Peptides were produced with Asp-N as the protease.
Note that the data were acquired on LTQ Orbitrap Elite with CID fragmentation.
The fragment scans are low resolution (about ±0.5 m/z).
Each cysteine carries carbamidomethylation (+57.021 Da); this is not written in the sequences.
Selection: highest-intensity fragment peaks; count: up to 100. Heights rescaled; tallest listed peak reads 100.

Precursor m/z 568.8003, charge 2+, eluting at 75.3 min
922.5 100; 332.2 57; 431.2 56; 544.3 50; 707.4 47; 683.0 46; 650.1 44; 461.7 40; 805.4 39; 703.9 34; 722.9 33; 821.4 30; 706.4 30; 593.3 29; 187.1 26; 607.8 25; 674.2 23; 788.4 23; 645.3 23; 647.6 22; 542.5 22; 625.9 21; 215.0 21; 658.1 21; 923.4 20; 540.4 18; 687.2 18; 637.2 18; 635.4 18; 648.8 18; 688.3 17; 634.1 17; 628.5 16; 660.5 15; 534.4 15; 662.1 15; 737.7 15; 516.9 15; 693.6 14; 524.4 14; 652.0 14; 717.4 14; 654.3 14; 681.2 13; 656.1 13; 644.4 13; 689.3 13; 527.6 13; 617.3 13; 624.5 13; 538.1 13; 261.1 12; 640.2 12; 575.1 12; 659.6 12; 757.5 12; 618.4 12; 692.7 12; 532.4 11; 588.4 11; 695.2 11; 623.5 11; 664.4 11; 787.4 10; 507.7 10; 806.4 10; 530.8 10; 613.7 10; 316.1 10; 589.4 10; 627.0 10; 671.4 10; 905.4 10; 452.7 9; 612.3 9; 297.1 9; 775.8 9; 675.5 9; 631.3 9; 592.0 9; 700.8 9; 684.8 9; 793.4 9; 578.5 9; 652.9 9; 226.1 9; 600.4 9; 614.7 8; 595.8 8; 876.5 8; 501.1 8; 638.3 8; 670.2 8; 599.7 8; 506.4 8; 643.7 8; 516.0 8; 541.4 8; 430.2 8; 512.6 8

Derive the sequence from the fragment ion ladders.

Precursor: m/z 568.8003; charge: 2+; neutral mass: 1135.586 Da.

Beginning at water plus a proton (19.018), read the y ions from the C-terminus:
y2 261.1: +242.1 = perhaps E + L/I, or K/Q + N (order unknown)
y3 332.2: +71.1 = A
y4 431.2: +99.0 = V
y5 544.3: +113.1 = L/I
y6 707.4: +163.1 = Y
y7 821.4: +114.0 = N
y8 922.5: +101.1 = T
What remains between the final y ion and the whole peptide (MH+)? 214.1 = perhaps D + V, or L/I + T (order unknown)

b series | from N-terminus | start H+ (1.007):
b2 215.0: +214.0 = perhaps D + V, or L/I + T (order unknown)
b3 316.1: +101.1 = T
b4 430.2: +114.1 = N
b5 593.3: +163.1 = Y
b6 706.4: +113.1 = L/I
b7 805.4: +99.0 = V
b8 876.5: +71.1 = A
From: last b ion; to: whole peptide (MH+ - H2O); difference: 242.1 = perhaps E + L/I, or K/Q + N (order unknown)

From these steps alone: <gap 214.0>TNYLVA<gap 242.1>. L = Leu or Ile.

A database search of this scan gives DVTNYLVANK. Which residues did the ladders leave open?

DV weighs 214.095, for the gap of 214.0.
NK weighs 242.138, for the gap of 242.1.
The whole peptide comes to 1135.587 Da, against 1135.586 measured.

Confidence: 99%
Matched peaks:
922.5 y(8)
332.2 y(3)
431.2 y(4)
544.3 y(5)
707.4 y(6)
461.7 y(8)++
805.4 b(7)
821.4 y(7)
706.4 b(6)
593.3 b(5)
187.1 a(2)
788.4 b(7)-NH3
215.0 b(2)
923.4 y(8) M+1
261.1 y(2)
787.4 b(7)-H2O
806.4 b(7) M+1
316.1 b(3)
876.5 b(8)
430.2 b(4)